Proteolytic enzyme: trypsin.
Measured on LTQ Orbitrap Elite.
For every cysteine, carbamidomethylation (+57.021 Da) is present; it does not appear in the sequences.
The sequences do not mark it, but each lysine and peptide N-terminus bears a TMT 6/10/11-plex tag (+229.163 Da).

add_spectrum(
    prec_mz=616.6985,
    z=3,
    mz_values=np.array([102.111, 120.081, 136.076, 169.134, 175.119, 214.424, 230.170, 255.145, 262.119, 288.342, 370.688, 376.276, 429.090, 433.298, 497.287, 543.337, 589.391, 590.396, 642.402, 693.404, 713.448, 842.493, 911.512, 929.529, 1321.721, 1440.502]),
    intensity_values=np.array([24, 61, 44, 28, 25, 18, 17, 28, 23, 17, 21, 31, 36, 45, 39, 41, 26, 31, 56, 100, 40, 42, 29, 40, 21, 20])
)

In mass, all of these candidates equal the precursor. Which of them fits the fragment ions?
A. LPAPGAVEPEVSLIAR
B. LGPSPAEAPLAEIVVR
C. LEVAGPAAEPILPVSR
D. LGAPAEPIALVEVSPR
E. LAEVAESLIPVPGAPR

Choose E, LAEVAESLIPVPGAPR. Matching the b and y ions to the spectrum gives 1 for A, 1 for B, 2 for C, 1 for D and 8 for E.

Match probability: 99%
Fragment annotation: 175.119 [y1], 497.287 [y5], 693.404 [y7], 543.337 [b3], 642.402 [b4], 713.448 [b5], 842.493 [b6], 929.529 [b7], 255.145 [y2-NH3], 911.512 [b7-H2O], 230.170 [whole tag]